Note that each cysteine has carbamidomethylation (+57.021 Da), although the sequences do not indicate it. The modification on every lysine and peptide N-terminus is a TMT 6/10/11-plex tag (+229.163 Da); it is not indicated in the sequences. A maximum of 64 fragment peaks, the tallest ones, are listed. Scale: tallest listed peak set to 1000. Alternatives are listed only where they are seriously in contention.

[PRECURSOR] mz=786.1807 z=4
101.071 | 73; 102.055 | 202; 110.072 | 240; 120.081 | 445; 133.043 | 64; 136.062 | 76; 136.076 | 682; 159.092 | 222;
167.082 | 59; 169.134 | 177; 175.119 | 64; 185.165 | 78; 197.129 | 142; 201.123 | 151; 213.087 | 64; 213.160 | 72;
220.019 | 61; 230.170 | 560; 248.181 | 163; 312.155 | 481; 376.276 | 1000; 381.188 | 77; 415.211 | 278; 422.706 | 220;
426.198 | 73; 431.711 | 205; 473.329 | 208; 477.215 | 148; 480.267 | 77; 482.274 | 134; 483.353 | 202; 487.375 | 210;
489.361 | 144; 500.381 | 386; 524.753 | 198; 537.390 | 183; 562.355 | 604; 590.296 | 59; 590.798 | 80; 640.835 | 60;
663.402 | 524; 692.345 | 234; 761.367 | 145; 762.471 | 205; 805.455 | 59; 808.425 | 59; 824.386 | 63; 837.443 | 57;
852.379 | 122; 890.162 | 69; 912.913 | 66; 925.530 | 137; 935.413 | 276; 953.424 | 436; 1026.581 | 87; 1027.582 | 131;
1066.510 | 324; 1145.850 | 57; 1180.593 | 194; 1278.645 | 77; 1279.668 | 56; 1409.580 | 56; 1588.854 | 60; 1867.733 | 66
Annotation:
mz,ion
376.276,y1
562.355,y2
663.402,y3
762.471,y4
925.530,y5
1026.581,y6
480.267,b2
692.345,b4
852.379,b5
953.424,b6
1066.510,b7
935.413,b6-H2O
824.386,a5
169.134,int PV-CO
185.165,int IV-CO
197.129,int PV
201.123,int VT
213.087,int PD
213.160,int IV
312.155,int PVD
426.198,int NPVD
133.043,Imm-C(cam)
136.076,Imm-Y
159.092,Imm-W
230.170,tag ion
Proposed sequence: YSPDCTIIVVSNPVDILTYVTWK
Confidence in the match: 99%
Modified residues: only the fixed ones; Molecular formula: C140[13C]8H231N29[15N]2O41S; Calculated mass: 3140.6874 Da; Error: +2.0 ppm; Matched intensity: 56%; Backbone bonds with an ion: 11 of 22; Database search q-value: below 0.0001; Source protein: L-lactate dehydrogenase B chain (Ldhb, P16125); Location: 128-150; Order not shown by the fragments: Y1-S2, P3-D4, I8-L17

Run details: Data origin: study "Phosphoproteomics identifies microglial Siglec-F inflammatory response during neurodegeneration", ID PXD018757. The sample is from Mus musculus. The sample: method: TMT labelled, phosphopeptide enrichment, LC-MS/MS. The peptides result from digestion with trypsin. How were the ions fragmented? By HCD.